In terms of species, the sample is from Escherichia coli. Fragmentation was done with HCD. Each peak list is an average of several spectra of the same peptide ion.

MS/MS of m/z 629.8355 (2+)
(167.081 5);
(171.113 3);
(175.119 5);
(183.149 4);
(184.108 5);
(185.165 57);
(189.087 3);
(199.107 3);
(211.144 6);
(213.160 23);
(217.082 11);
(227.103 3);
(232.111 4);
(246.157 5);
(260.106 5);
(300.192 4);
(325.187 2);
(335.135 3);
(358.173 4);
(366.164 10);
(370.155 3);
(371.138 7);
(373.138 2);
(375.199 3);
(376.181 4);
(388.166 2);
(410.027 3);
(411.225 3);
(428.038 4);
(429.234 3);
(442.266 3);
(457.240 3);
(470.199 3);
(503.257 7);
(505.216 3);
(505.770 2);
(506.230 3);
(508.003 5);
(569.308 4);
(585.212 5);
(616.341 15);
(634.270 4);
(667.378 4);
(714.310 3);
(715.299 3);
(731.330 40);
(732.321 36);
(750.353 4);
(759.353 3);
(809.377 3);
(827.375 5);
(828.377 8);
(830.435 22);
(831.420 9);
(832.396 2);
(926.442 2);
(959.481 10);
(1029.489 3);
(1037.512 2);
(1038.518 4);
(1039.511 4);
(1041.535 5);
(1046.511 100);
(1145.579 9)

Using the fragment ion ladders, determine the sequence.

The precursor ion (m/z 629.8355, charge 2+) has a neutral mass of 1257.656 Da.

y ions, from the C-terminus, starting at water plus a proton (19.018):
y1 175.119: +156.101 = R
y2 246.157: +71.038 = A
y3 375.199: +129.042 = E
y4 503.257: +128.058 = Q
y5 616.341: +113.084 = L/I
y7 830.435: +214.094 = a gap (could be D + V, in either order)
y8 959.481: +129.046 = E
y9 1046.511: +87.030 = S
y10 1145.579: +99.068 = V
Subtracting the last y ion from MH+: 113.08 = L/I

b ions: N-terminus first, starting mass one proton (1.007):
b2 213.160: +212.153 = a gap (could be L/I + V, in either order)
b3 300.192: +87.032 = S
b4 429.234: +129.042 = E

Result: LVSE<gap 214.094>LQEAR, incomplete where a mass is shown. Read L as L or I.

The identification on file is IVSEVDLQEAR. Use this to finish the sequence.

214.094 = VD (calculated 214.095)
The peptide's calculated mass is 1257.656 Da.

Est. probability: 0.99
Interpreted peaks: 175.119 y1; 185.165 a2; 189.087 SE-CO internal; 213.160 b2; 217.082 SE internal; 246.157 y2; 300.192 b3; 358.173 y3-NH3; 375.199 y3; 411.225 b4-H2O; 429.234 b4; 503.257 y4; 616.341 y5; 830.435 y7; 959.481 y8; 1029.489 y9-NH3; 1046.511 y9; 1145.579 y10